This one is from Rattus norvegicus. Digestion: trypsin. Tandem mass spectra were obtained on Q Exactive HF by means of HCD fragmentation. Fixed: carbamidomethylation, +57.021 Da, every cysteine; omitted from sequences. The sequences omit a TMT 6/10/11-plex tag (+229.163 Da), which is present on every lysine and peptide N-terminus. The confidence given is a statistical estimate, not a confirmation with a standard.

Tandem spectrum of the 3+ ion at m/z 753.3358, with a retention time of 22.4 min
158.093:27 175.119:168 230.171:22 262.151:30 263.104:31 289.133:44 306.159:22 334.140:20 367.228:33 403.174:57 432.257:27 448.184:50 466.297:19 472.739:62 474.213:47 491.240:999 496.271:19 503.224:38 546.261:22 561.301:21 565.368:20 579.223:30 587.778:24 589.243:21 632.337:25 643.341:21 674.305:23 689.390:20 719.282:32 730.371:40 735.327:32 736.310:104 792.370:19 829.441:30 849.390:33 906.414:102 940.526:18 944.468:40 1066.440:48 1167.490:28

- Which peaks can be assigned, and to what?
  175.12 = y1 | 906.41 = y9 | 472.74 = b6++ | 1066.44 = y10 | 944.47 = b6 | 730.37 = b4 | 367.23 = b1 | 849.39 = y8 | 262.15 = y2 | 829.44 = b5 | 1167.49 = y11 | 158.09 = y1-NH3 | 432.26 = y4 | 632.34 = y6 | 587.78 = b8-H2O++ | 230.17 = intact tag | 546.26 = b7++ | 643.34 = b3 | 561.30 = y5 | 496.27 = b2 | 792.37 = y7

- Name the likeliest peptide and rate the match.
  HEFSVDM(ox)TCGGCAEAVSR
Confidence in the match: secure
Not ruled out: none found